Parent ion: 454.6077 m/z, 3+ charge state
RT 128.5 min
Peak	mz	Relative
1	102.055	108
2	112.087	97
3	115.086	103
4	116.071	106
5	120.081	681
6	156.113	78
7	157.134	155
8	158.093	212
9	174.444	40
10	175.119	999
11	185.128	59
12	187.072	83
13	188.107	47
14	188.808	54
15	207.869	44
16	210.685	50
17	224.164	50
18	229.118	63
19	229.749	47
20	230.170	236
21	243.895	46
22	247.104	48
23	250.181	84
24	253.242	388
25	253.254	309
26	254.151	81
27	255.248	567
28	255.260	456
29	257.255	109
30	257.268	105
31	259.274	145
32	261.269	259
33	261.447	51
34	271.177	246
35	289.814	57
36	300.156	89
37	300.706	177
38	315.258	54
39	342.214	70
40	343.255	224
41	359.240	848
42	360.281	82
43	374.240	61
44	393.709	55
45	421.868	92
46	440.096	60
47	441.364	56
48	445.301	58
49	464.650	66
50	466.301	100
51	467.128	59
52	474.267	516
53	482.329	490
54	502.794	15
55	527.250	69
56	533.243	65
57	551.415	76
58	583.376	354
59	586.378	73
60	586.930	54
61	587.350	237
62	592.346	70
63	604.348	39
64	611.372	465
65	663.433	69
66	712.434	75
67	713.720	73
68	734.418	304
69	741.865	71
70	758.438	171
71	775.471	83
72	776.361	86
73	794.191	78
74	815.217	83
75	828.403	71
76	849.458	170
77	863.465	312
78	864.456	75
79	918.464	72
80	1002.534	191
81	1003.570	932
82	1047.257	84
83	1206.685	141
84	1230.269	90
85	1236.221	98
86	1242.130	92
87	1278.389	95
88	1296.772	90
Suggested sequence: (tmt)-LREFIDAIR
Posterior probability: 99%
Mods: a TMT 6/10/11-plex tag on the N-terminus
Precursor mass error: -1.2 ppm
Explained intensity: 55%
Backbone bonds with an ion: 7 of 8
Peak assignments: 175.119 [y1], 359.240 [y3], 474.267 [y4], 587.350 [y5], 734.418 [y6], 863.465 [y7], 343.255 [b1], 250.181 [b2 2+], 775.471 [b4], 1003.570 [b6], 158.093 [y1-NH3], 271.177 [y2-NH3], 342.214 [y3-NH3], 1002.534 [y8-NH3], 482.329 [b2-NH3], 611.372 [b3-NH3], 758.438 [b4-NH3], 315.258 [a1], 157.134 [int(AI-CO)], 185.128 [int(AI)], 187.072 [int(DA)], 229.118 [int(ID)], 300.156 [int(IDA)], 102.055 [immonium E], 112.087 [immonium R-NH3], 120.081 [immonium F], 230.170 [tag ion]

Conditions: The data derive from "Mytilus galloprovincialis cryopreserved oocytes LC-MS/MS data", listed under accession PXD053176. This sample is of Mytilus galloprovincialis origin. Recorded for this sample: material: oocytes; multiplexed conditions: seawater control, DMSO 1.5 M, ethylene glycol 1.5 M, each cryoprotectant with flash freezing or monitored slow freezing; fraction: 7. Enzyme used for proteolysis: trypsin. The data come from LTQ Orbitrap Elite.